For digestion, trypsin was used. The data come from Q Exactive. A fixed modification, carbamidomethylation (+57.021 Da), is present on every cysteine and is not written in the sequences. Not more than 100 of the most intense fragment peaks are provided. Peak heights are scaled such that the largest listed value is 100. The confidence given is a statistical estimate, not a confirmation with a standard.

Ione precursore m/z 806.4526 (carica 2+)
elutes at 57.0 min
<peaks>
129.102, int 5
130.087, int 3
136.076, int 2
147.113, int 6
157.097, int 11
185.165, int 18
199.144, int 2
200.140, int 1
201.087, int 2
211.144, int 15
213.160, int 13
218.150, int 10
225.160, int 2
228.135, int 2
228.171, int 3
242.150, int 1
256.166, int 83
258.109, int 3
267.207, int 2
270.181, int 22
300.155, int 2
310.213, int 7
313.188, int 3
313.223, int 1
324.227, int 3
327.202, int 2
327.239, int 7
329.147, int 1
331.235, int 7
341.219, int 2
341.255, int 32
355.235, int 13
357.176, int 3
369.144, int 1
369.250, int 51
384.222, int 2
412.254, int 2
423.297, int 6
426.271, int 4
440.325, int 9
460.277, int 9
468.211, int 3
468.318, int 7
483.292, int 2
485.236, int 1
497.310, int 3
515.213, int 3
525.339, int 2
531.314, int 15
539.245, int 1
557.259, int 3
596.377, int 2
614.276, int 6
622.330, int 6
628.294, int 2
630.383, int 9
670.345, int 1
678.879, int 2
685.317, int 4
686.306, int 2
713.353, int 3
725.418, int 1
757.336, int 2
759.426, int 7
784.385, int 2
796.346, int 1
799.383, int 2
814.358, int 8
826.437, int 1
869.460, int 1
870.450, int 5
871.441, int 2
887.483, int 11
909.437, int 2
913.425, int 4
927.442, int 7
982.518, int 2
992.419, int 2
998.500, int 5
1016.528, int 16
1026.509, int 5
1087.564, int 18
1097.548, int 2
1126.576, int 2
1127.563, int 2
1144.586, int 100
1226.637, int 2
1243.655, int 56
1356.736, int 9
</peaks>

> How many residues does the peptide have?
It has 16 residues.

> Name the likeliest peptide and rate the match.
VGVIVGAEQEVAEIAK
Reliability: 0.99

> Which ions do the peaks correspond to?
1144.59 = y11; 256.17 = b3; 1243.66 = y12; 369.25 = b4; 341.26 = a4; 270.18 = int. GVI; 1087.56 = y10; 185.17 = int. VI-CO; 1016.53 = y9; 531.31 = y5; 213.16 = int. VI; 157.10 = b2; 887.48 = y8; 218.15 = y2; 440.33 = a5; 1356.74 = y13; 460.28 = y4; 630.38 = y6; 759.43 = y7; 331.24 = y3; 468.32 = b5; 622.33 = y12²⁺; 147.11 = y1; 129.10 = a2; 870.45 = y8-NH3; 228.17 = a3; 258.11 = int. EQ; 130.09 = y1-NH3; 357.18 = int. QEV; 1127.56 = y11-NH3; 678.88 = y13²⁺; 1126.58 = y11-H2O; 982.52 = b10; 228.14 = int. VGA; 525.34 = b6; 201.09 = int. AE; 341.22 = int. IVGA; 871.44 = y8-NH3 isotope; 596.38 = b7; 1226.64 = y12-NH3; 300.16 = int. EVA; 200.14 = y2-H2O; 725.42 = b8; 329.15 = int. AEQ; 313.22 = y3-H2O

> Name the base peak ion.
m/z 1144.586, ion y11, the last 11 residues (GAEQEVAEIAK), charge 1+.

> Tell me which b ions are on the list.
b2, b3, b4, b5, b6, b7, b8 and b10.

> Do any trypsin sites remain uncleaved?
Missed cleavages: none.